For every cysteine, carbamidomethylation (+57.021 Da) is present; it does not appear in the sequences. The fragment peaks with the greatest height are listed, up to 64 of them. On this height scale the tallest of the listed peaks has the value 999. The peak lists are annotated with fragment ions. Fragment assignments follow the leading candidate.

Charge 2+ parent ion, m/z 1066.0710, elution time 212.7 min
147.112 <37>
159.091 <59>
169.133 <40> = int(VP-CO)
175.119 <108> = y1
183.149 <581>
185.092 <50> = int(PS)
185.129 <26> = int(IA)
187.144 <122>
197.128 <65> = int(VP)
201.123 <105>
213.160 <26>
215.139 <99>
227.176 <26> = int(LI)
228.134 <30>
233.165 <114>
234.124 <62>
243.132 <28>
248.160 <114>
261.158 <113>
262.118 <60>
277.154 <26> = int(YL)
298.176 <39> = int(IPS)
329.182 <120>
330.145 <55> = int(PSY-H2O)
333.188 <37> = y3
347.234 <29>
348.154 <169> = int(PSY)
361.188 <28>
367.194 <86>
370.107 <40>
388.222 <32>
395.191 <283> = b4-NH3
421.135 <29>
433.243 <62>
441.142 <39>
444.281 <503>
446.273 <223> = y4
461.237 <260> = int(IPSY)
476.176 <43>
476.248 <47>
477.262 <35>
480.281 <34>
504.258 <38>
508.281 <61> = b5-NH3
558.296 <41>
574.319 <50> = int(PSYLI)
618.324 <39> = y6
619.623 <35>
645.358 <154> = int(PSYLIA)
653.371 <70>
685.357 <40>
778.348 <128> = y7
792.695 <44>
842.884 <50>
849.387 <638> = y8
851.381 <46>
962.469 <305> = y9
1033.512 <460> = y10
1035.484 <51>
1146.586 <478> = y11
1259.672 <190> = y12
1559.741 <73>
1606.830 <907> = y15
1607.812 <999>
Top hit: QSVPIPSYLIAIACGDLASR, strong, 90%
PTMs: only the fixed ones; Bonds covered: 11 of 19; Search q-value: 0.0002; From protein: Leukotriene A4 hydrolase (M01 family) (G4M023); Observed mass: 2130.127 Da

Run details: The material is from Schistosoma mansoni. Experimental condition: material: male head; time: adult, 45 days after mouse infection; sex: male. Digestion protease: trypsin.